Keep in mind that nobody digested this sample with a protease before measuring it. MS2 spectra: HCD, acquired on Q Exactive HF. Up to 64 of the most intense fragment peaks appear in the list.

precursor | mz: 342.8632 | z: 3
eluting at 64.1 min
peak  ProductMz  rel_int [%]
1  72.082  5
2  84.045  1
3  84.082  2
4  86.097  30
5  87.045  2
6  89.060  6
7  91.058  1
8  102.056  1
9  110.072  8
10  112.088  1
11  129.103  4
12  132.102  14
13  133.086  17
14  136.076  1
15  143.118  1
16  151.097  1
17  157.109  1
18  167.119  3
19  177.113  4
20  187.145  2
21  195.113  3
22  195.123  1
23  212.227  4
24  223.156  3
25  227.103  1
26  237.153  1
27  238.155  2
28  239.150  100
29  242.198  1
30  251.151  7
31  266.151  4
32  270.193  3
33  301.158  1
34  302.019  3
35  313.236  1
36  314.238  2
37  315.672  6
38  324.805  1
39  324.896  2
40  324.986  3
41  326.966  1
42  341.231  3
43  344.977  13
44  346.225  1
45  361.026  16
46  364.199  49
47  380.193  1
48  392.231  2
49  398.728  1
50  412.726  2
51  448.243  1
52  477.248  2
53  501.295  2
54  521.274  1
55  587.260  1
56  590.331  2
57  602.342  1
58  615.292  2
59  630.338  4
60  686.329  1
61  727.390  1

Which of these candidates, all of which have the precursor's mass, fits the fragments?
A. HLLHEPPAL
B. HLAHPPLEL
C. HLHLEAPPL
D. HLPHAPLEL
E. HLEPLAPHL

Best fit: A
Matching b and y ions: 9 for A, 3 for B, 6 for C, 3 for D and 6 for E.

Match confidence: almost certain, 99%
Identified fragments: 84.045 imm E-H2O | 86.097 imm L/I | 102.056 imm E | 110.072 imm H | 132.102 y1 | 223.156 a2 | 251.151 b2 | 266.151 int(PPA) | 315.672 b5++ | 346.225 b3-H2O | 364.199 b6++ | 380.193 int(LHE) | 412.726 b7++ | 448.243 b8++ | 477.248 int(LHEP) | 501.295 b4 | 602.342 a5 | 630.338 b5 | 727.390 b6